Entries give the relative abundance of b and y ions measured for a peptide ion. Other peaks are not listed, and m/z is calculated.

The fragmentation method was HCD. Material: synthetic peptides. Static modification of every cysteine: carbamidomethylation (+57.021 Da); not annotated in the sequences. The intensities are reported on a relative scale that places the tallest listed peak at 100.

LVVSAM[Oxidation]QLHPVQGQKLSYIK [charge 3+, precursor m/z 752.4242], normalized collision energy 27
147.113;9[y1] 213.160;49[b2] 312.228;7[b3] 699.399;7[y12 2+] 755.941;5[y13 2+] 819.970;5[y14 2+]
893.488;9[y15 2+] 929.006;14[y16 2+] 972.522;71[y17 2+] 1022.056;100[y18 2+] 1071.591;4[y19 2+] 1260.731;11[y11]
1397.790;2[y12]

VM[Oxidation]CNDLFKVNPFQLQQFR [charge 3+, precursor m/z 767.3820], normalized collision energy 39
175.119;41[y1] 247.111;24[b2] 322.187;15[y2] 450.246;18[y3] 532.288;6[y8 2+] 578.305;31[y4]
589.309;3[y9 2+] 636.212;5[b5] 691.389;39[y5] 702.891;3[y11 2+] 776.425;5[y12 2+] 819.447;56[y6]
966.516;25[y7] 1063.568;100[y8] 1177.611;54[y9] 1276.680;30[y10] 1404.775;13[y11] 1551.843;6[y12]

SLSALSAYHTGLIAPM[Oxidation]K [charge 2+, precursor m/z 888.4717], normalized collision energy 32
147.113;9[y1] 201.123;31[b2] 288.155;19[b3] 294.148;14[y2] 359.193;22[b4] 391.201;100[y3]
462.238;29[y4] 472.277;8[b5] 492.271;2[y9 2+] 559.309;3[b6] 573.802;1[y10 2+] 575.322;8[y5]
609.321;1[y11 2+] 630.346;3[b7] 652.837;7[y12 2+] 688.406;2[y6] 709.379;3[y13 2+] 744.898;3[y14 2+]
745.428;10[y7] 788.414;7[y15 2+] 793.409;3[b8] 846.475;11[y8] 930.468;10[b9] 983.534;15[y9]
1031.516;8[b10] 1088.537;8[b11] 1146.598;13[y10] 1201.621;19[b12] 1217.635;8[y11] 1304.667;18[y12]
1314.705;19[b13] 1385.742;26[b14] 1417.751;4[y13] 1488.788;1[y14] 1575.820;3[y15]

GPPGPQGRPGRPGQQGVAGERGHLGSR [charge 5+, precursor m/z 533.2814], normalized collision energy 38
155.081;100[b2] 175.119;31[y1] 252.134;7[b3] 262.151;3[y2] 285.161;5[y5 2+] 313.672;5[y6 2+]
319.172;17[y3] 391.723;23[y7 2+] 432.257;18[y4] 484.755;5[y9 2+] 520.273;14[y10 2+] 535.945;6[y16 3+]
569.315;7[y5] 569.807;4[y11 2+] 598.318;14[y12 2+] 626.337;24[y6] 639.337;51[y19 3+] 662.347;13[y13 2+]
726.377;4[y14 2+] 747.390;22[b8] 754.887;5[y15 2+] 785.415;22[y23 3+] 803.414;29[y16 2+] 804.422;17[y24 3+]

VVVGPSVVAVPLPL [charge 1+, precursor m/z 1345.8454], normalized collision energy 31
199.144;13[b2] 229.155;77[y2] 298.213;12[b3] 342.239;3[y3] 355.234;16[b4] 439.292;14[y4]
538.360;6[y5] 539.319;69[b6] 638.387;60[b7] 737.456;27[b8] 808.493;100[b9] 907.561;19[b10]

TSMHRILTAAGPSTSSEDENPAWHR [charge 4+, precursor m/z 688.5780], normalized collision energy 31
175.119;20[y1] 189.087;12[b2] 307.147;11[b5 2+] 312.178;29[y2] 333.677;45[y5 2+] 363.689;16[b6 2+]
390.699;9[y6 2+] 420.231;25[b7 2+] 457.186;5[b4] 470.755;40[b8 2+] 498.257;40[y3] 506.274;37[b9 2+]
512.733;4[y8 2+] 538.238;16[y14 3+] 541.792;33[b10 2+] 569.294;18[y4] 570.303;39[b11 2+] 613.287;11[b5]
620.771;10[y10 2+] 662.346;11[b13 2+] 664.287;15[y11 2+] 666.347;100[y5] 714.811;16[y12 2+] 726.372;12[b6]
758.327;20[y13 2+] 780.390;28[y6] 799.901;5[b16 2+] 806.853;33[y14 2+] 811.395;11[y22 3+] 835.364;37[y15 2+]
839.456;12[b7] 855.075;6[y23 3+] 864.423;9[b17 2+] 870.882;19[y16 2+] 906.401;8[y17 2+] 909.433;16[y7]
921.936;14[b18 2+] 940.503;6[b8] 956.925;10[y18 2+] 986.457;13[b19 2+] 1011.540;15[b9] 1024.459;16[y8]
1082.578;20[b10] 1139.599;20[b11] 1153.502;6[y9] 1240.534;12[y10] 1327.566;7[y11]

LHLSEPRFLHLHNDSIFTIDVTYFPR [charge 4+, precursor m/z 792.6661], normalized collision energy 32
175.119;39[y1] 251.150;18[b2] 272.172;46[y2] 419.240;26[y3] 451.266;17[b4] 570.634;6[b14 3+]
582.303;44[y4] 599.645;99[b15 3+] 615.841;8[b10 2+] 637.339;47[b16 3+] 677.362;19[b6] 683.351;100[y5]
686.362;16[b17 3+] 686.369;16[y11 2+] 692.350;9[y17 3+] 720.045;12[b18 3+] 730.044;8[y18 3+] 782.420;54[y6]
796.082;21[b20 3+] 855.447;13[b14 2+] 863.452;10[y21 3+] 897.446;91[y7] 898.963;32[b15 2+] 906.466;12[y22 3+]
955.505;25[b16 2+] 969.491;16[y16 2+] 1010.531;33[y8] 1029.039;14[b17 2+] 1111.578;40[y9] 1193.619;16[b20 2+]
1258.647;26[y10] 1371.731;9[y11]

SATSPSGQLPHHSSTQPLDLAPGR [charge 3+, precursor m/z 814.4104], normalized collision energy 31
159.076;35[b2] 175.119;7[y1] 260.124;20[b3] 329.193;23[y3] 347.156;5[b4] 400.230;12[y4]
419.743;13[y8 2+] 513.314;42[y5] 628.341;19[y6] 689.857;10[y13 2+] 758.387;9[y14 2+] 806.913;40[y15 2+]
829.405;7[b9] 838.478;57[y8] 863.455;6[y16 2+] 927.484;4[y17 2+] 955.995;15[y18 2+] 966.537;5[y9]
999.511;24[y19 2+] 1021.500;3[b20 2+] 1048.038;100[y20 2+] 1067.584;4[y10] 1091.554;22[y21 2+] 1142.078;9[y22 2+]
1154.616;6[y11] 1241.648;13[y12] 1378.707;10[y13] 1612.819;11[y15]

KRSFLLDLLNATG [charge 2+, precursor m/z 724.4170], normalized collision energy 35
177.087;65[y2] 248.124;13[y3] 285.203;7[b2] 362.167;9[y4] 372.235;3[b3] 373.240;9[b6 2+]
430.753;65[b7 2+] 475.251;4[y5] 487.295;66[b8 2+] 519.304;10[b4] 543.837;32[b9 2+] 588.335;4[y6]
600.859;48[b10 2+] 632.388;21[b5] 636.377;49[b11 2+] 686.901;12[b12 2+] 745.472;32[b6] 860.499;100[b7]
929.530;3[y9] 973.583;60[b8] 1086.667;42[b9] 1200.710;19[b10] 1271.747;10[b11]

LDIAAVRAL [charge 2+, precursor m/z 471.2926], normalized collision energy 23
132.102;2[y1] 203.139;2[y2] 229.118;31[b2] 300.695;1[y6 2+] 342.202;21[b3] 357.237;24[y7 2+]
359.240;9[y3] 370.227;2[b7 2+] 405.745;1[b8 2+] 413.239;11[b4] 458.309;24[y4] 484.277;5[b5]
529.346;65[y5] 583.345;1[b6] 600.383;100[y6] 713.467;44[y7] 739.446;2[b7] 810.483;3[b8]
828.494;23[y8]

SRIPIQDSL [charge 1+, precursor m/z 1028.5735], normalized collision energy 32
244.140;16[b2] 357.224;15[b3] 462.219;9[y4] 567.361;3[b5] 672.356;34[y6] 695.420;7[b6]
785.440;9[y7] 810.447;100[b7] 897.479;6[b8]

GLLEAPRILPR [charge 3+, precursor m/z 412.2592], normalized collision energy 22
171.113;8[b2] 175.119;1[y1] 272.172;1[y2] 284.197;1[b3] 327.724;1[y5 2+] 376.250;2[y6 2+]
385.256;1[y3] 411.769;16[y7 2+] 413.239;1[b4] 476.290;36[y8 2+] 484.277;1[b5] 498.340;1[y4]
532.832;100[y9 2+] 589.374;1[y10 2+]

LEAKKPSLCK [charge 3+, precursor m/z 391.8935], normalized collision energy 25
147.113;4[y1] 243.134;22[b2] 285.684;1[b5 2+] 302.660;11[y5 2+] 307.143;6[y2] 314.171;1[b3]
334.211;1[b6 2+] 366.707;5[y6 2+] 420.228;3[y3] 430.755;10[y7 2+] 434.269;1[b8 2+] 442.266;1[b4]
466.273;100[y8 2+] 507.260;5[y4] 514.284;1[b9 2+] 530.795;65[y9 2+] 570.361;1[b5] 604.312;40[y5]
732.407;14[y6] 754.446;1[b7] 860.502;1[y7] 867.530;1[b8]